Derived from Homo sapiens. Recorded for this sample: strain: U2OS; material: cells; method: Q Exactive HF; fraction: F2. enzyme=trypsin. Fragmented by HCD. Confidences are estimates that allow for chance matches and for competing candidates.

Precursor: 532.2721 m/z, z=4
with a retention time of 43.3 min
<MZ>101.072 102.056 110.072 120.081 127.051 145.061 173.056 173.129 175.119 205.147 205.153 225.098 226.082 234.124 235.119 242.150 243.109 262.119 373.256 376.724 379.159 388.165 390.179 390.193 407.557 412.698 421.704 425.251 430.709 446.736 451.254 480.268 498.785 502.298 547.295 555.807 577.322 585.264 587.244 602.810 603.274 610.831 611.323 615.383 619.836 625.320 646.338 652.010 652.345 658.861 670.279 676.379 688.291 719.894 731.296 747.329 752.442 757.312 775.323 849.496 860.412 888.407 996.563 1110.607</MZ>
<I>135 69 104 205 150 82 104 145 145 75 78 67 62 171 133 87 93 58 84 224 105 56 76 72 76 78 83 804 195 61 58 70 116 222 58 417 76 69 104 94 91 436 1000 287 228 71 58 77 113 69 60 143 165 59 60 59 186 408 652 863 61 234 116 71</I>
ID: GDERETSLQNFPHIEVVR
Confidence in the match: 0.99
Not ruled out: none in contention
Formula: C91H144N28O31; Theoretical neutral mass: 2125.0552 Da; Bond coverage: 13 of 17; Protein match: DNA endonuclease RBBP8 (RBBP8, Q99708); Residues: 783-800; Organism: Homo sapiens; Neutral mass: 2125.059 Da; Residues whose order the peaks leave open: G1-D2, E3-E5
Interpreted peaks: Q immonium = 101.072 | E immonium = 102.056 | H immonium = 110.072 | F immonium = 120.081 | a2 = 145.061 | b2 = 173.056 | y1 = 175.119 | int(NF-CO) = 234.124 | int(PH) = 235.119 | int(LQ) = 242.150 | int(QN) = 243.109 | int(NF) = 262.119 | y3 = 373.256 | y6^2 = 376.724 | b7-H2O^2 = 379.159 | b7^2 = 388.165 | int(QNF) = 390.179 | y7^2 = 425.251 | y11^3 = 451.254 | y12^3 = 480.268 | y8^2 = 498.785 | y4 = 502.298 | y9-NH3^2 = 547.295 | y9^2 = 555.807 | b5 = 587.244 | y10-H2O^2 = 610.831 | y10-NH3^2 = 611.323 | y5 = 615.383 | y10^2 = 619.836 | y16^3 = 652.010 | y16^3 isotope = 652.345 | b6-H2O = 670.279 | y11^2 = 676.379 | b6 = 688.291 | y12^2 = 719.894 | a7 = 747.329 | y6 = 752.442 | b7-H2O = 757.312 | b7 = 775.323 | y7 = 849.496 | a8 = 860.412 | b8 = 888.407 | y8 = 996.563 | y9 = 1110.607